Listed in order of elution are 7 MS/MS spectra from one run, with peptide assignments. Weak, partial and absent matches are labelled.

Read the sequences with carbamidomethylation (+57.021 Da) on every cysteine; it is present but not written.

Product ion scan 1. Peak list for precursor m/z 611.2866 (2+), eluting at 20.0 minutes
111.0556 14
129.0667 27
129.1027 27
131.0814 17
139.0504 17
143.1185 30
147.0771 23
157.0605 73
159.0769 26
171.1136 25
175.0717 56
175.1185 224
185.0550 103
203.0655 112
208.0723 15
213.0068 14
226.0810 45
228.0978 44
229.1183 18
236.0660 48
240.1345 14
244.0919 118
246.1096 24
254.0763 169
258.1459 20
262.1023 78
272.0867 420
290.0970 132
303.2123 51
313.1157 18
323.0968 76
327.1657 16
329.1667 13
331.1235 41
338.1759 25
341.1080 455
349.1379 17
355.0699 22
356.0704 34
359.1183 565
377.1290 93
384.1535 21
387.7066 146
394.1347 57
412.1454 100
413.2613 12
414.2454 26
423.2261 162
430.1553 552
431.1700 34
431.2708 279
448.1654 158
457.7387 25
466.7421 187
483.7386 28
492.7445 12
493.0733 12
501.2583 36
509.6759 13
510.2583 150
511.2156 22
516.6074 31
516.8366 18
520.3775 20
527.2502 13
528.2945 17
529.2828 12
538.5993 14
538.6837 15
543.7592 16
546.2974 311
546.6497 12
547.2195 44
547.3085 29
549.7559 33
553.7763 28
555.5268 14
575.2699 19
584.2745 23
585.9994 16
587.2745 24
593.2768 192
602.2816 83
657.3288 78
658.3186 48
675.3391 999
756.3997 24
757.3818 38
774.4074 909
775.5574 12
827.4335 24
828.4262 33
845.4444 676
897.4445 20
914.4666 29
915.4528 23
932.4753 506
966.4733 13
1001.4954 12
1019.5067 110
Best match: [+27.9949]-SSSSAVEDQKR
How sure: fairly high
PTMs: formylation on the N-terminus
Calculated monoisotopic mass: 1220.5633 Da
Bond coverage: 10 of 10
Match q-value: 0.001
Organism: Mus musculus
Ions assigned:
int. SA-CO 131.0814
int. AV-CO 143.1185
int. SA 159.0769
int. AV 171.1136
a2 175.0717
y1 175.1185
b2-H2O 185.0550
b2 203.0655
int. SSA-H2O 228.0978
int. VE 229.1183
int. SAV-H2O 240.1345
int. DQ 244.0919
int. SSA 246.1096
int. SAV 258.1459
a3 262.1023
b3-H2O 272.0867
b3 290.0970
y2 303.2123
y5-H2O^2 329.1667
y5^2 338.1759
a4 349.1379
b4-H2O 359.1183
b4 377.1290
y6^2 387.7066
y3-H2O 413.2613
y3-NH3 414.2454
y7^2 423.2261
b5-H2O 430.1553
y3 431.2708
b5 448.1654
y8-H2O^2 457.7387
y8^2 466.7421
y9^2 510.2583
y4-H2O 528.2945
y4 546.2974
y4 M+1 547.3085
y10^2 553.7763
parent-H2O^2 602.2816
y5-H2O 657.3288
y5-NH3 658.3186
y5 675.3391
y6-H2O 756.3997
y6-NH3 757.3818
y6 774.4074
y7-H2O 827.4335
y7 845.4444
y8-H2O 914.4666
y8-NH3 915.4528
y8 932.4753
y9-H2O 1001.4954
y9 1019.5067

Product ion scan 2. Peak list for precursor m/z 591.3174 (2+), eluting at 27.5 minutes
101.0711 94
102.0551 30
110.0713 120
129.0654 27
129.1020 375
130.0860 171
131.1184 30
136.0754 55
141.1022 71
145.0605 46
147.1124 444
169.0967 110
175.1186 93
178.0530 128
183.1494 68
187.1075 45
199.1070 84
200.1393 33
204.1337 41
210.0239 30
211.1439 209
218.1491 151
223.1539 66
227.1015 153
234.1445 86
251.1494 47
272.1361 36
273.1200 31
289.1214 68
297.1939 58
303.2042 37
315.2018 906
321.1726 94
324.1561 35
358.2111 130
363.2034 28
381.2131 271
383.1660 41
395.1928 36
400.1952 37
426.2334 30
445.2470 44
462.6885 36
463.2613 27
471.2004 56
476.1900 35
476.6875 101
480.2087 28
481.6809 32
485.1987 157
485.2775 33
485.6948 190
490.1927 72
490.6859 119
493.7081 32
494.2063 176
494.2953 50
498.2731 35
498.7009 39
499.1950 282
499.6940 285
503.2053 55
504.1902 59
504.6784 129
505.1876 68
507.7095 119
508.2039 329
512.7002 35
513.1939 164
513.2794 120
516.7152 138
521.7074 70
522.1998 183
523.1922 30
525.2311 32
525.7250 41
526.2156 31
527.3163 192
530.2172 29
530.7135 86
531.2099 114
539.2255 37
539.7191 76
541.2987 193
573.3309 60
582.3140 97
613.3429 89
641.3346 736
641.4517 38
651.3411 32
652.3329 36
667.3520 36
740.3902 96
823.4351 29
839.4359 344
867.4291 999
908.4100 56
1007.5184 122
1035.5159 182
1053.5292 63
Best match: RS[+27.9949]QLQPEPAK
How sure: low
Runners-up: [+27.9949]-RSQLQPEPAK (very low)
These differ only in where the modification sits.
Ions assigned, assuming the first:
imm. Q 101.0711
imm. E 102.0551
y1-H2O 129.1020
y1-NH3 130.0860
y1 147.1124
y2-H2O 200.1393
y2 218.1491
b2 272.1361
y3-H2O 297.1939
y3 315.2018
b5^2 321.1726
int. PEP 324.1561
b3-NH3 383.1660
int. PEPA 395.1928
b3 400.1952
y4-H2O 426.2334
a4 485.2775
b4 513.2794
y5 541.2987
parent-H2O^2 582.3140
a5 613.3429
b5 641.3346
y6-H2O 651.3411
y6-NH3 652.3329
a7 839.4359
b7 867.4291
y9-H2O 1007.5184
b9 1035.5159

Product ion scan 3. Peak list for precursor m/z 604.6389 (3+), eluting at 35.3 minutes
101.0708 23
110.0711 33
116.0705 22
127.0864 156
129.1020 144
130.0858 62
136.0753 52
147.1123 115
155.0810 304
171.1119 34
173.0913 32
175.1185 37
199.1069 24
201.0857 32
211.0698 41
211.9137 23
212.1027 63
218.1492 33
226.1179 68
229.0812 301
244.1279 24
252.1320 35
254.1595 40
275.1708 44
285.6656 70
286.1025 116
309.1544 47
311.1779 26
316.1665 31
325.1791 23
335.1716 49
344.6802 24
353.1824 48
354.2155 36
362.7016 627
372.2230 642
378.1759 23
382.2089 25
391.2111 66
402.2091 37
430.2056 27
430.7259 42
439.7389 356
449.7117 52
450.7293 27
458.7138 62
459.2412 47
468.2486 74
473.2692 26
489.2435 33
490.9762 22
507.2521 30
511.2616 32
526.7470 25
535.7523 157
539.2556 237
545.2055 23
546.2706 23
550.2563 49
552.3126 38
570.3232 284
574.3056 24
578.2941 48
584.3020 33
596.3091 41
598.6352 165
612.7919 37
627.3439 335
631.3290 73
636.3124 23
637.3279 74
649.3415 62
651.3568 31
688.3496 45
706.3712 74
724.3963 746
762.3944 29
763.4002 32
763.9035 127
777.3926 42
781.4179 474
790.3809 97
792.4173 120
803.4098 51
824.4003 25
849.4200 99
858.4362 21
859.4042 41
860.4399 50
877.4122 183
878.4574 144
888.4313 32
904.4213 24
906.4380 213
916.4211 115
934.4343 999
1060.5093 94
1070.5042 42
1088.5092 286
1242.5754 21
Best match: [+27.9949]-EAGPRPPGSGPGPGPTPGAK
How sure: fairly high
PTMs: formylation on the N-terminus
Calculated monoisotopic mass: 1810.8962 Da
Bond coverage: 16 of 19
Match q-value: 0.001
Ions assigned:
int. GP-CO 127.0864
y1-H2O 129.1020
y1-NH3 130.0858
y1 147.1123
int. GP 155.0810
int. PT-CO 171.1119
int. PT 199.1069
a2 201.0857
b2-H2O 211.0698
int. GPG 212.1027
y2 218.1492
int. AGP 226.1179
b2 229.0812
int. PPG 252.1320
int. PR 254.1595
y3 275.1708
y6^2 285.6656
b3 286.1025
int. GPGP 309.1544
int. GPR 311.1779
int. PGPT 353.1824
y4-H2O 354.2155
y8^2 362.7016
y4 372.2230
y9-H2O^2 382.2089
y9^2 391.2111
b9-H2O^2 430.2056
y10^2 439.7389
b10-H2O^2 458.7138
y11-H2O^2 459.2412
y11^2 468.2486
y5 473.2692
int. PGPGPT 507.2521
a5 511.2616
b12-H2O^2 535.7523
b5 539.2556
y6-H2O 552.3126
y6 570.3232
parent-H2O^3 598.6352
b14-H2O^2 612.7919
y7 627.3439
b6 636.3124
y15^2 637.3279
y8 724.3963
a8 762.3944
y9-H2O 763.4002
y17^2 763.9035
y9 781.4179
b8 790.3809
y18^2 792.4173
b19-H2O^2 824.4003
a9 849.4200
b9-H2O 859.4042
b9 877.4122
a10 906.4380
b10-H2O 916.4211
b10 934.4343
a12 1060.5093
b12-H2O 1070.5042
b12 1088.5092
b14 1242.5754

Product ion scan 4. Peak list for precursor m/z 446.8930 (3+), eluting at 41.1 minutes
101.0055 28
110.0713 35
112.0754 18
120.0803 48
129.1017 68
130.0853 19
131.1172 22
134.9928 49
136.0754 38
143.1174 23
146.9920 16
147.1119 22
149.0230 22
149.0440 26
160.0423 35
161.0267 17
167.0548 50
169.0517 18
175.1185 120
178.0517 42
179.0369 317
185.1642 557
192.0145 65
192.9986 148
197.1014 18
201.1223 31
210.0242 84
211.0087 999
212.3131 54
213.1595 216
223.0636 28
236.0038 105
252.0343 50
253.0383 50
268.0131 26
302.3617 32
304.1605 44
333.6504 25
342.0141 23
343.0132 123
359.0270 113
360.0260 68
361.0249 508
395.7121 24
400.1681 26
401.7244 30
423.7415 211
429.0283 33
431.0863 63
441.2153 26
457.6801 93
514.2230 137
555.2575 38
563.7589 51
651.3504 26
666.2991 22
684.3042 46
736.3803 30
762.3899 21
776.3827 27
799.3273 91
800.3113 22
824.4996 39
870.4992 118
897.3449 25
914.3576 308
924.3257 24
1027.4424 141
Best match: VLVLDDT[+27.9949]NHER
How sure: fairly high
PTMs: formylation on T7
Calculated monoisotopic mass: 1337.6575 Da
Bond coverage: 9 of 10
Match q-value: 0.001
Ions assigned:
imm. H 110.0713
y1 175.1185
a2 185.1642
b2 213.1595
y2 304.1605
y5-H2O^2 333.6504
y6^2 400.1681
y3 441.2153
y7^2 457.6801
y8^2 514.2230
y4 555.2575
y9^2 563.7589
y5-H2O 666.2991
y5 684.3042
y6 799.3273
y7 914.3576
y8 1027.4424

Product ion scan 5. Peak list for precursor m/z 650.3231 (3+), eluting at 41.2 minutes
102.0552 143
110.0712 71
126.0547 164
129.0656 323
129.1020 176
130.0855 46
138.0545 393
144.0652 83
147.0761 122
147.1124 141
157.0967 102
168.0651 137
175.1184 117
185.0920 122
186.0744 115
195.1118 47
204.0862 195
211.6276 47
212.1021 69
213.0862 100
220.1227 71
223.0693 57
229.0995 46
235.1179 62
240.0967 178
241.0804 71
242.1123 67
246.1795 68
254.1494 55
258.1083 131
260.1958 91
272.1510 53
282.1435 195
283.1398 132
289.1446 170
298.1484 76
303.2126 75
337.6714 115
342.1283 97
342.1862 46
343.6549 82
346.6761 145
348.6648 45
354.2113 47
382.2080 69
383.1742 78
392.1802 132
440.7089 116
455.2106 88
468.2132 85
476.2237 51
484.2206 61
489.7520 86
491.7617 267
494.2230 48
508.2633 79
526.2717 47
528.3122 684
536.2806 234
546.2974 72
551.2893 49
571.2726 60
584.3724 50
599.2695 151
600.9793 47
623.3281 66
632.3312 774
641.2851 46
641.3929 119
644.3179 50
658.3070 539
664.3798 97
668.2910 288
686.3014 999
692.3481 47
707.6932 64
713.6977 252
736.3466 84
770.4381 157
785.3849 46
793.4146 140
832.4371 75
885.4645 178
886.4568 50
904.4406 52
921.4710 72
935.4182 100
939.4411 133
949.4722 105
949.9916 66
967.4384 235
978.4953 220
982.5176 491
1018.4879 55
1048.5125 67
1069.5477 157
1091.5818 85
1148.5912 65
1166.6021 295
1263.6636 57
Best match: GR[+14.0157]GGPCSPPSPDELPANVK
How sure: fairly high
PTMs: methylation on R2
Calculated monoisotopic mass: 1947.9473 Da
Bond coverage: 13 of 18
Organism: Mus musculus
Ions assigned:
imm. E 102.0552
y1-H2O 129.1020
y1-NH3 130.0855
y1 147.1124
int. SP-CO 157.0967
int. SP 185.0920
int. PP 195.1118
int. GGP 212.1021
int. PD 213.0862
b5^2 220.1227
y2 246.1795
int. SPP 282.1435
int. PAN 283.1398
int. PDE 342.1283
b4 342.1862
b7^2 343.6549
int. PANV 382.2080
b8-H2O^2 383.1742
b8^2 392.1802
b9^2 440.7089
int. PDEL 455.2106
b10^2 484.2206
y9^2 491.7617
int. PPSPD 494.2230
y10-H2O^2 526.2717
y5 528.3122
a6 571.2726
b6 599.2695
y12-H2O^2 623.3281
y12^2 632.3312
y6 641.3929
parent-H2O^3 644.3179
a7 658.3070
b7-H2O 668.2910
b7 686.3014
y7 770.4381
y8 885.4645
y8 M+1 886.4568
a10 939.4411
b10 967.4384
y9 982.5176
y10 1069.5477
y11-H2O 1148.5912
y11 1166.6021
y12 1263.6636

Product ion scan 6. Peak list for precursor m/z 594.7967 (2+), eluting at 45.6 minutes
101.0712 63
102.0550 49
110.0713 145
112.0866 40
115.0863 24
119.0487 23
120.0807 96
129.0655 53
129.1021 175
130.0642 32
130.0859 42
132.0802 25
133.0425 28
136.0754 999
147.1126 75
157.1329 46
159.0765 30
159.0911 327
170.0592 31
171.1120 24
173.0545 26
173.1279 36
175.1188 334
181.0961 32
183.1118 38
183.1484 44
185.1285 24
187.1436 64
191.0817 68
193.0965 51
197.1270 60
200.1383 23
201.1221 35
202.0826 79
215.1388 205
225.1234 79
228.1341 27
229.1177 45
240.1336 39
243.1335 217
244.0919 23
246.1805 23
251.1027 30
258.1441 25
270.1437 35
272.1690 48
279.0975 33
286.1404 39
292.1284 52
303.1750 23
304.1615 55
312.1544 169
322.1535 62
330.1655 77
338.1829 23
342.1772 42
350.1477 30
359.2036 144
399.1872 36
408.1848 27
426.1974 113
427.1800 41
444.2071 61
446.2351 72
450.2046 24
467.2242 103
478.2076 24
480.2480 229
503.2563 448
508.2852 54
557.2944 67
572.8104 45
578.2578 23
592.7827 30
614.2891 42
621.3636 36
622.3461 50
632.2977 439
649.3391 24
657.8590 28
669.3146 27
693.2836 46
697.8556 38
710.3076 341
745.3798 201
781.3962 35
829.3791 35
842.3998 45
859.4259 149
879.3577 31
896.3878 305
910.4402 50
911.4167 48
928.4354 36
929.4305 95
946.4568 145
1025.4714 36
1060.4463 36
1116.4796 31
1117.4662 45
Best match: [+27.9949]-TISNLEGSPSR
How sure: medium
Runners-up: T[+27.9949]ISNLEGSPSR (very low)
These differ only in where the modification sits.
Organism: Mus musculus
Ions assigned, assuming the first:
a1 102.0550
imm. R-NH3 112.0866
y1 175.1188
a2 215.1388
b2-H2O 225.1234
b2 243.1335
b3-H2O 312.1544
b3 330.1655
y3-NH3 342.1772
y3 359.2036
b4-H2O 426.1974
b4-NH3 427.1800
b4 444.2071
y4 446.2351
y5 503.2563
b5 557.2944
y6-H2O 614.2891
y6 632.2977
b6-NH3 669.3146
y7 745.3798
y8-NH3 842.3998
y8 859.4259
y9-NH3 929.4305
y9 946.4568

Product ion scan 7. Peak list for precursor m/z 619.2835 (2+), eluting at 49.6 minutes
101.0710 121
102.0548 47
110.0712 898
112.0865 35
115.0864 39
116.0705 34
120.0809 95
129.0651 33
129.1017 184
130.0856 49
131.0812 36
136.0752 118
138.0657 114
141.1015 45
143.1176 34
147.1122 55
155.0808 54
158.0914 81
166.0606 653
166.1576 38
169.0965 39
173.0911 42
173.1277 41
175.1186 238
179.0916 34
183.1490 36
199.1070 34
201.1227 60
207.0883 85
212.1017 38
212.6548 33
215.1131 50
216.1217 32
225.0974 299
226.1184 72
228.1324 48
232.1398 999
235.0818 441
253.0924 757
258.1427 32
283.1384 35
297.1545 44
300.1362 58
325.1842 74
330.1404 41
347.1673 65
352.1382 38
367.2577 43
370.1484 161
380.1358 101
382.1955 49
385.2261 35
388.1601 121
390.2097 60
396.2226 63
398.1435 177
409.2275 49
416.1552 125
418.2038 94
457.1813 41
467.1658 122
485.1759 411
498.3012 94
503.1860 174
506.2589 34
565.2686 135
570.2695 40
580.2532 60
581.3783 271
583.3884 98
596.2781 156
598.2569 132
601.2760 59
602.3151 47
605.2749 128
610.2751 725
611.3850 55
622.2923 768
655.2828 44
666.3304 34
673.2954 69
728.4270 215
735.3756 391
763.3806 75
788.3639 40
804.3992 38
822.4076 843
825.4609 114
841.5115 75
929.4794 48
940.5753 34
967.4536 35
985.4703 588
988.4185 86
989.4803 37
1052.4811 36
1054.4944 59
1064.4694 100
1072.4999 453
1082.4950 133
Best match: [+27.9949]-HSYSLGFADGR
How sure: fairly high
PTMs: formylation on the N-terminus
Calculated monoisotopic mass: 1236.5524 Da
Bond coverage: 10 of 10
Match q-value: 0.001
Ions assigned:
imm. H 110.0712
imm. R-NH3 112.0865
imm. F 120.0809
imm. Y 136.0752
a1 138.0657
y1-NH3 158.0914
b1 166.0606
int. SL-CO 173.1277
y1 175.1186
int. SL 201.1227
y2-NH3 215.1131
a2 225.0974
y2 232.1398
b2-H2O 235.0818
b2 253.0924
int. SLG 258.1427
y5^2 283.1384
y3-NH3 330.1404
y3 347.1673
a3 388.1601
b3-H2O 398.1435
b3 416.1552
y4 418.2038
b4-H2O 485.1759
b4 503.1860
y5 565.2686
b5-H2O 598.2569
parent-H2O^2 610.2751
y6 622.2923
b6-H2O 655.2828
b6 673.2954
y7 735.3756
y8-H2O 804.3992
y8 822.4076
y9-H2O 967.4536
y9 985.4703
b9-H2O 988.4185
y10-H2O 1054.4944
y10 1072.4999

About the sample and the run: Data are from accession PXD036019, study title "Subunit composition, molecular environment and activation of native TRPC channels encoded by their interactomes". Organisms in this study: Mus musculus and Rattus norvegicus. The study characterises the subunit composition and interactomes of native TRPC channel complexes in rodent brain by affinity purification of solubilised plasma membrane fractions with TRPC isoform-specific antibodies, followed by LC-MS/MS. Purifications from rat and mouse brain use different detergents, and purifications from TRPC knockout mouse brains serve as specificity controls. Experimental condition: material: brain plasma membrane-enriched fraction; genotype: TRPC1 knockout; treatment: affinity purification with anti-TRPC1 antibodies (1A+1B); extract: solubilised in ComplexioLyte CL-91. Peptides were produced with trypsin as the protease.